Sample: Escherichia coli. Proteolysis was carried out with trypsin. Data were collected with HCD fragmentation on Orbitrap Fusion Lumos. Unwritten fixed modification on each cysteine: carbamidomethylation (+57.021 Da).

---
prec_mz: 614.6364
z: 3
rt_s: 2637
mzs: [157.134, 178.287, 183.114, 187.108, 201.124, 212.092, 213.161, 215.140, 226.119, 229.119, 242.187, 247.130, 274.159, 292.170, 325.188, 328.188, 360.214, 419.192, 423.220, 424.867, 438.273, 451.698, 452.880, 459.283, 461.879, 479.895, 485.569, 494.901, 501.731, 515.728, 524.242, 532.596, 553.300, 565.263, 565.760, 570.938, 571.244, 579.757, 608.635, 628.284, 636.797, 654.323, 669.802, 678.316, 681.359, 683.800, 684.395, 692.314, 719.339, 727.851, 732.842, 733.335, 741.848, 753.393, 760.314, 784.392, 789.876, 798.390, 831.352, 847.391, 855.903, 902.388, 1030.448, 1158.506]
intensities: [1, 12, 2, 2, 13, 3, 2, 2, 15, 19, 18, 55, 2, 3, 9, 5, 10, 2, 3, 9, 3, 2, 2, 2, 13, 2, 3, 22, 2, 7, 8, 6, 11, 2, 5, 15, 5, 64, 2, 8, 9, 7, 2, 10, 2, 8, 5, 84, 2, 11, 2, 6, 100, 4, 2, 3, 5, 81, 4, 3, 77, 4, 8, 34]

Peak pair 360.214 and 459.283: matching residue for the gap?
The gap equals 99.069 and corresponds to valine (V), which has a residue mass of 99.068.

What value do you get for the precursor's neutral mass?
1840.887 Da [(m/z − 1.00728) × 3].

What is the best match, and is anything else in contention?
AGNEHNHAAQQPQVLDI, probability 99%

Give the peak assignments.
y2 (247.13), y3 (360.21), y4 (459.28), y6 (684.40), b7 (760.31), b8 (831.35), b9 (902.39), b9^2 (451.70), b10 (1030.45), b10^2 (515.73), b11 (1158.51), b11^2 (579.76), b12^2 (628.28), b13^2 (692.31), b14^2 (741.85), b15^2 (798.39), b16^2 (855.90), y2-H2O (229.12), b11-NH3^2 (571.24), b13-NH3^2 (683.80), b14-H2O^2 (732.84), b14-NH3^2 (733.34), b15-NH3^2 (789.88), b16-NH3^2 (847.39), precursor-H2O^3 (608.64), int(VL) (213.16), int(QP) (226.12), int(PQV) (325.19), int(VLD) (328.19), int(PQVL) (438.27), int(PQVLD) (553.30)

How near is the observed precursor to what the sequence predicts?
The m/z should be 614.6345 in theory, so the error is +3.1 ppm.